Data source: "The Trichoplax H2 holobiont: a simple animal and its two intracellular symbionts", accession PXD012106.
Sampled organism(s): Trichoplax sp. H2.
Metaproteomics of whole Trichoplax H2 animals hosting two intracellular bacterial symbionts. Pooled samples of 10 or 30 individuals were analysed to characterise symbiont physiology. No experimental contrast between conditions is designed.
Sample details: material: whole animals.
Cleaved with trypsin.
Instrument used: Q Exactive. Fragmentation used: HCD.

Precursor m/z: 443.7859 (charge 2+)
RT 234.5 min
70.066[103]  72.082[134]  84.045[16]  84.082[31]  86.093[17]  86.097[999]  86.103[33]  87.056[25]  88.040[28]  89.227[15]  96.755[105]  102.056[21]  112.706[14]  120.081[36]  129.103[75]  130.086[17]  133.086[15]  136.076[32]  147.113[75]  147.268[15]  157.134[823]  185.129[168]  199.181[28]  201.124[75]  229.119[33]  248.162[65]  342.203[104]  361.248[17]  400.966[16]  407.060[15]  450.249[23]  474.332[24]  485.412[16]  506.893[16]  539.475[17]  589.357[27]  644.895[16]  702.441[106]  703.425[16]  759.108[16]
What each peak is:
147.113 → y1 +K
248.162 → y2 +T
361.248 → y3 +L
474.332 → y4 +L
589.357 → y5 +D
702.441 → y6 +L
185.129 → b2 +AI
129.103 → y1-H2O
130.086 → y1-NH3
157.134 → a2
201.124 → int LD-CO
229.119 → int LD
342.203 → int ILD
84.082 → K-NH3 immonium
86.097 → L/I immonium
88.040 → D immonium
Putative peptide: AILDLLTK (confidence 0.99)
Modified residues: none
Elemental formula: C41H75N9O12
Theoretical neutral mass: 885.5535 Da
Mass error: +4.2 ppm
Cleavages seen: 6 of 7
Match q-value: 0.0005
Source protein: EH domain-containing protein (TRIADDRAFT_25492, B3RY77)
Precursor neutral mass: 885.557 Da
Order not fixed by the main ion series: A1-I2